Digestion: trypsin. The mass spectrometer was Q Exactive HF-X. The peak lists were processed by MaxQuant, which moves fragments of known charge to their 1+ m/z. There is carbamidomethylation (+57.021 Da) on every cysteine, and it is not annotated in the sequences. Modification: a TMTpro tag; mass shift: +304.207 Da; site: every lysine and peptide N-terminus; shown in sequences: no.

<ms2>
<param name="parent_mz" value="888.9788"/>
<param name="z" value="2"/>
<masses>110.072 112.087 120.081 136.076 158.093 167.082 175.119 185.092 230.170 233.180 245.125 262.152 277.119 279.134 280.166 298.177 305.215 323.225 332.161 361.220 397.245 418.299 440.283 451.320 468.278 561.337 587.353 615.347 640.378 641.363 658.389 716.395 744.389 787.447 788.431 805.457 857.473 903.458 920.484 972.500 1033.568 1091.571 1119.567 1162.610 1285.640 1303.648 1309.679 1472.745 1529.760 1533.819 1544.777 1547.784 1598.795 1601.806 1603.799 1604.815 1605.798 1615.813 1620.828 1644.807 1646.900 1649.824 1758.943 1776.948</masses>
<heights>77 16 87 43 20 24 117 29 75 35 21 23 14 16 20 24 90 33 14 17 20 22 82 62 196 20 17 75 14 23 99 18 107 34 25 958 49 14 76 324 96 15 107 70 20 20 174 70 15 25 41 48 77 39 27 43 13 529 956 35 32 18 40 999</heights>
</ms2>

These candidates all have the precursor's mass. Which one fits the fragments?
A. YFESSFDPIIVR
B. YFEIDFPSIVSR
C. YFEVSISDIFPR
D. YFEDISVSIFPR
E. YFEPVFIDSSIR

It's B: YFEIDFPSIVSR.

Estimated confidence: firm, 99%
Fragment matches: y1 175.119; y2 262.152; y3 361.220; y5 561.337; y6 658.389; y7 805.457; y8 920.484; y9 1033.568; y10 1162.610; y11 1309.679; b1 468.278; b2 615.347; b3 744.389; b4 857.473; b5 972.500; b6 1119.567; b8 1303.648; y1-NH3 158.093; y2-NH3 245.125; y6-H2O 640.378; y6-NH3 641.363; y7-H2O 787.447; y7-NH3 788.431; y8-NH3 903.458; b8-H2O 1285.640; a1 440.283; a2 587.353; a3 716.395; a6 1091.571; precursor 1776.948; internal-PS-H2O 167.082; internal-PS 185.092; internal-FE 277.119; internal-PSI-H2O 280.166; internal-PSI 298.177; internal-FPS 332.161; internal-PSIV 397.245; imm. R-NH3 112.087; imm. F 120.081; imm. Y 136.076; cleaved tag 305.215